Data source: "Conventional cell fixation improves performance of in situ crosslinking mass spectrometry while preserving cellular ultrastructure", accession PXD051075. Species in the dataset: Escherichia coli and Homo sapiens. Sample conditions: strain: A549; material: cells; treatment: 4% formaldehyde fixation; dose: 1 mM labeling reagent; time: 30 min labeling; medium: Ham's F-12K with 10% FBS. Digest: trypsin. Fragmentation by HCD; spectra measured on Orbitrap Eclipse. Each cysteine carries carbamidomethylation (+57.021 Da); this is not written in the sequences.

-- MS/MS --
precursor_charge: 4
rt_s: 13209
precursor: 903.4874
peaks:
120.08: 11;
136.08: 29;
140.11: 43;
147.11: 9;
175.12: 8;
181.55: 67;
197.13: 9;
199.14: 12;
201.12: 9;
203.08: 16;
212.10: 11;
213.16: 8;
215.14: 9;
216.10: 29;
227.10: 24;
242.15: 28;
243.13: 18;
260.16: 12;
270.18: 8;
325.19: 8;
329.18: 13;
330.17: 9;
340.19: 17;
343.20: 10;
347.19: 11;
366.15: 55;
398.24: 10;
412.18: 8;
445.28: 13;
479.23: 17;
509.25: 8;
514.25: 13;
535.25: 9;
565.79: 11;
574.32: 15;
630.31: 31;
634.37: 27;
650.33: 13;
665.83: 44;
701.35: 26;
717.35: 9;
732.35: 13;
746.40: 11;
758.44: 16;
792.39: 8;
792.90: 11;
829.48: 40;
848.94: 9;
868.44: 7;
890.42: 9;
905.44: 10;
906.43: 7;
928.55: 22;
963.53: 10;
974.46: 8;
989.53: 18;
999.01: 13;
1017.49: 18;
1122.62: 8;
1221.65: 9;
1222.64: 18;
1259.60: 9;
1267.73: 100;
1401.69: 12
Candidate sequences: {"AMYLPDTLSPADQLK[+56.0262]STLQTLPEIVAK[+56.0262]EAQVK": "unlikely, 35%"}
Measured neutral mass: 3609.920 Da
Assigned peaks: 147.11 -> y1, 445.28 -> y4, 574.32 -> y5, 758.44 -> y6, 829.48 -> y7, 928.55 -> y8, 1267.73 -> y11, 634.37 -> y11^2+, 203.08 -> b2, 366.15 -> b3, 479.23 -> b4, 905.44 -> b8, 325.19 -> int(TLQ-H2O), 330.17 -> int(DTL), 340.19 -> int(LPE), 343.20 -> int(TLQ), 412.18 -> int(PADQ), 514.25 -> int(PDTLS), 136.08 -> Imm-Y